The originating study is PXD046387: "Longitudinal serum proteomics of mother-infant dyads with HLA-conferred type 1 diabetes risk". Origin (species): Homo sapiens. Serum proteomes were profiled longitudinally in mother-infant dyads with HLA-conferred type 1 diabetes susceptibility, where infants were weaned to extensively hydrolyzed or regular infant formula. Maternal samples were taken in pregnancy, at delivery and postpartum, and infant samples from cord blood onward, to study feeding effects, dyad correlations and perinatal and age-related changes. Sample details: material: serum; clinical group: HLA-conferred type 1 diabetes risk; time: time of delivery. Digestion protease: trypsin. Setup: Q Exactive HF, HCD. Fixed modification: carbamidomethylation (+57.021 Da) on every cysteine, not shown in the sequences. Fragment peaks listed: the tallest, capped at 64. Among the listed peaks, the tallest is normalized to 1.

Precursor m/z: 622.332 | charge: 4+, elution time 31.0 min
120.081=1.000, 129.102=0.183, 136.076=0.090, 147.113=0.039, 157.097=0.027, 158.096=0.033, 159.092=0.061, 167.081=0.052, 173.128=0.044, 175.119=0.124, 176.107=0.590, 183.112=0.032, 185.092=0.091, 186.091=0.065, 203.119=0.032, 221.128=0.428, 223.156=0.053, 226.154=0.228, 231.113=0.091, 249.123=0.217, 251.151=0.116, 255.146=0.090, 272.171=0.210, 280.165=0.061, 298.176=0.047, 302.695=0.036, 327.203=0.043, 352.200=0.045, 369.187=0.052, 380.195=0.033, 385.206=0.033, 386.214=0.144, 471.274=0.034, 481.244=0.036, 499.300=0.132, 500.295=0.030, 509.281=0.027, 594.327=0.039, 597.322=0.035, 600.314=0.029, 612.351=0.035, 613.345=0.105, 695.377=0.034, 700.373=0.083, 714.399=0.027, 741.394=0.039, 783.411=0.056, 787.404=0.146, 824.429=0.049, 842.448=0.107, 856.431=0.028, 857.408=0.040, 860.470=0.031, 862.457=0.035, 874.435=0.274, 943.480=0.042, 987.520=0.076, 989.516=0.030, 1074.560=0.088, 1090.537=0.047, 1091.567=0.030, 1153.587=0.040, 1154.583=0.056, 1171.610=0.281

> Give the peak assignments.
ion	m/z
y1	175.119
y2	272.171
y3	386.214
y4	499.300
y5	613.345
y6	700.373
y7	787.404
y8	874.435
y9	987.520
y10	1074.560
y11	1171.610
b2	249.123
b7	860.470
b8	989.516
y1-17	158.096
y2-17	255.146
y3-17	369.187
y7-18^2	385.206
y8-18	856.431
y8-17	857.408
y11-18	1153.587
y11-17	1154.583
b2-18	231.113
b7-18	842.448
b13-18^2	741.394
a2	221.128
internal PS-28	157.097
internal PS-18	167.081
internal PS	185.092
internal LH-28	223.156
internal PK	226.154
internal LH	251.151
internal PSI-18	280.165
internal PSI	298.176
internal TPK	327.203
internal TLH	352.200
internal HLE	380.195
immonium F	120.081

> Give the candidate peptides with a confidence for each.
FTFTLHLETPKPSISSSNLNPR, near certain

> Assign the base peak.
The annotation at m/z 120.081 is immonium F, which stands for the immonium ion of phenylalanine.

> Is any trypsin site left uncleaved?
None present.